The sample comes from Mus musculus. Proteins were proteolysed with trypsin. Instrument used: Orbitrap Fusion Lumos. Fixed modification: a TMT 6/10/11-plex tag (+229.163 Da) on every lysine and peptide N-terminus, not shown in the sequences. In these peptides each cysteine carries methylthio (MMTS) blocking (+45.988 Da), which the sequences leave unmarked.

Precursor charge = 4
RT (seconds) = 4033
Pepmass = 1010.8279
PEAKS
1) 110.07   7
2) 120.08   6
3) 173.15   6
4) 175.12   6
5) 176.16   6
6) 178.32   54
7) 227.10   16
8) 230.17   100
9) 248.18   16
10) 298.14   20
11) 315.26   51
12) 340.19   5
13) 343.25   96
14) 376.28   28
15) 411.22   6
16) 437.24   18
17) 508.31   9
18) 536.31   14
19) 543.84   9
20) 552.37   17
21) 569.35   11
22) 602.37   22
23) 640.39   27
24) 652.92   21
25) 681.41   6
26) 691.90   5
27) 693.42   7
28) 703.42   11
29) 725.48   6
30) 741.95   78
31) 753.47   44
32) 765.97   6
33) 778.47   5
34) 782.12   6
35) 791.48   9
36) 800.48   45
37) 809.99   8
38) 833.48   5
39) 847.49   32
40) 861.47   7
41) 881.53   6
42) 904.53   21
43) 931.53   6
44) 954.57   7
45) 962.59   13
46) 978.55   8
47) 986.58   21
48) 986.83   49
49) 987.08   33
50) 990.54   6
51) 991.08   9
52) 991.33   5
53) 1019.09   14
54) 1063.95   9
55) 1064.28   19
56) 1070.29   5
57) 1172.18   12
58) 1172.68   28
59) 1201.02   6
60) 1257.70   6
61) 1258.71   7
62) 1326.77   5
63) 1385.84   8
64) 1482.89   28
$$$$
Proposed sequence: IPEAIPPKPES[Phospho]PPLEVPEVPPKEVTPEK (confidence 0.99)
Modified residues: phosphorylation on S11; Monoisotopic mass: 4039.2710 Da; Precursor mass error: +2.9 ppm; Bonds covered: 15 of 27; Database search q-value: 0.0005; Source protein: Titin (Ttn, A2ASS6); Position in protein: 11856-11883; Species: Mus musculus; Measured neutral mass: 4039.282 Da; Residues whose order the peaks leave open: P2-E3, P6-K8, P9-E10, P12-V16, P17-E18, P21-K22, E23-V24, P26-E27
Marked peaks:
- 227.10: internal-PE
- 230.17: intact tag
- 298.14: internal-PEA
- 315.26: a1
- 340.19: internal-PLE
- 343.25: b1
- 376.28: y1
- 411.22: internal-PEAI
- 437.24: internal-PPLE
- 536.31: internal-PPLEV
- 552.37: internal-PPK
- 569.35: b3
- 602.37: y3
- 640.39: b4
- 652.92: b8++
- 681.41: internal-PKPE
- 693.42: y8++
- 703.42: y4
- 725.48: a5
- 741.95: y9++
- 753.47: b5
- 765.97: b10++
- 778.47: internal-PPKPE
- 791.48: y10++
- 800.48: b11-H3PO4++
- 847.49: y11-NH3++
- 881.53: internal-PPKEVT
- 904.53: y12++
- 931.53: y6
- 1172.18: y17++
- 1172.68: y17++ 13C
- 1385.84: y8
- 1482.89: y9